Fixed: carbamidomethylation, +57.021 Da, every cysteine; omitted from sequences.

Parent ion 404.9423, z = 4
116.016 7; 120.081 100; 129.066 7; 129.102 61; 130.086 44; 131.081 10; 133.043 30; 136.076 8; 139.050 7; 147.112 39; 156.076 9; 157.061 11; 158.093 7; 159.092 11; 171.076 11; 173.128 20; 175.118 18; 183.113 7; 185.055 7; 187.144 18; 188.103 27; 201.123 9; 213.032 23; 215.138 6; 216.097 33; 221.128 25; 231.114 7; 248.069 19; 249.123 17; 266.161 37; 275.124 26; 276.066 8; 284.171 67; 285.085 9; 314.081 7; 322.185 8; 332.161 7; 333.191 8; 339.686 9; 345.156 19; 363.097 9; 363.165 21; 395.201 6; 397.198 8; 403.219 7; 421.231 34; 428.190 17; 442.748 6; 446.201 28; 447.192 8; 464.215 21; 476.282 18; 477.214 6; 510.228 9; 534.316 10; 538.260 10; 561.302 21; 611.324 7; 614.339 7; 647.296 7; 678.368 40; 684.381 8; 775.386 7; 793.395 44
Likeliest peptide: NTFTLSCDGSLHHK (0.99)
Molecular formula: C68H105N21O23S | Precursor error: -0.7 ppm | Backbone bonds with an ion: 10 of 13 | Residues whose order the peaks leave open: N1-T2, L5-S6, G9-S10
Labelled peaks: 120.081 (F immonium), 129.102 (y1-H2O), 130.086 (y1-NH3), 133.043 (C(cam) immonium), 147.112 (y1), 173.128 (internal LS-CO), 183.113 (internal LS-H2O), 187.144 (internal TL-CO), 188.103 (a2), 201.123 (internal LS), 215.138 (internal TL), 216.097 (b2), 221.128 (internal TF-CO), 231.114 (internal TF-H2O), 248.069 (internal SC), 249.123 (internal TF), 266.161 (y2-H2O), 275.124 (internal HH), 276.066 (internal CD), 284.171 (y2), 339.686 (y6++), 345.156 (b3-H2O), 363.097 (internal SCD), 363.165 (b3), 395.201 (internal GSLH), 397.198 (y7++), 403.219 (y3-H2O), 421.231 (y3), 446.201 (b4-H2O), 447.192 (b4-NH3), 464.215 (b4), 477.214 (y8++), 534.316 (y4), 647.296 (b6-NH3), 678.368 (y6), 775.386 (y7-H2O), 793.395 (y7)

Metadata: Digestion was done with trypsin. Spectra from Q Exactive Plus.